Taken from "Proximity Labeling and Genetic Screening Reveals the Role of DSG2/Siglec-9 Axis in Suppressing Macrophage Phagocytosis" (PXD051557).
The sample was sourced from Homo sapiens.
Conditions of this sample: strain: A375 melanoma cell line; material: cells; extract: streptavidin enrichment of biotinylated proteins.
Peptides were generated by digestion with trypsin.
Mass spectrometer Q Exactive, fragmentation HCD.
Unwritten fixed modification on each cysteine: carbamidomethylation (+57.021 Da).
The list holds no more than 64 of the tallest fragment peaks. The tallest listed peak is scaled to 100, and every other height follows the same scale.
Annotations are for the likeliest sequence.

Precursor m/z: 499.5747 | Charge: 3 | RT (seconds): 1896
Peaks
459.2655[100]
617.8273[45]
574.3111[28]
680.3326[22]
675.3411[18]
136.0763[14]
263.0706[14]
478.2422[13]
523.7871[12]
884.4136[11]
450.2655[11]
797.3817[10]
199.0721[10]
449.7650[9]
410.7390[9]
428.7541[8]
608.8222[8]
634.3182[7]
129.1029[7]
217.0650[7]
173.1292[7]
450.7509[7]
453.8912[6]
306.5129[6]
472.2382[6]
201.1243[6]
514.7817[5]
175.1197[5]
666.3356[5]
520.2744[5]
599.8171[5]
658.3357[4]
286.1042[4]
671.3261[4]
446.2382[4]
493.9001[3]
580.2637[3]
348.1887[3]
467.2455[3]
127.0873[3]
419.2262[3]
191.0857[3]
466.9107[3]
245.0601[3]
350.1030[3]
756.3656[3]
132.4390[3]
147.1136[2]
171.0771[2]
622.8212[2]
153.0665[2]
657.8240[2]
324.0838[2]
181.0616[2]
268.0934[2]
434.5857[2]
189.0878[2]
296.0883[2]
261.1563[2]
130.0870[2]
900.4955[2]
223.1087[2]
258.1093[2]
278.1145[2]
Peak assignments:
* 175.1197 = y1
* 410.7390 = y6 2+
* 459.2655 = y7 2+
* 523.7871 = y8 2+
* 574.3111 = y9 2+
* 617.8273 = y10 2+
* 675.3411 = y11 2+
* 263.0706 = b2
* 350.1030 = b3
* 900.4955 = y7-NH3
* 450.7509 = y7-NH3 2+
* 514.7817 = y8-H2O 2+
* 608.8222 = y10-H2O 2+
* 666.3356 = y11-H2O 2+
* 199.0721 = b2-CH4SO
* 245.0601 = b2-H2O
* 286.1042 = b3-CH4SO
* 478.2422 = precursor-CH4SO 3+
* 493.9001 = precursor-NH3 3+
* 171.0771 = ST-H2O internal
* 189.0878 = ST internal
* 136.0763 = imm. Y
Peptide call: M[+15.9949]DSTEPPYSQK[+42.0470]R (prob. 80%)
Observed mass: 1495.702 Da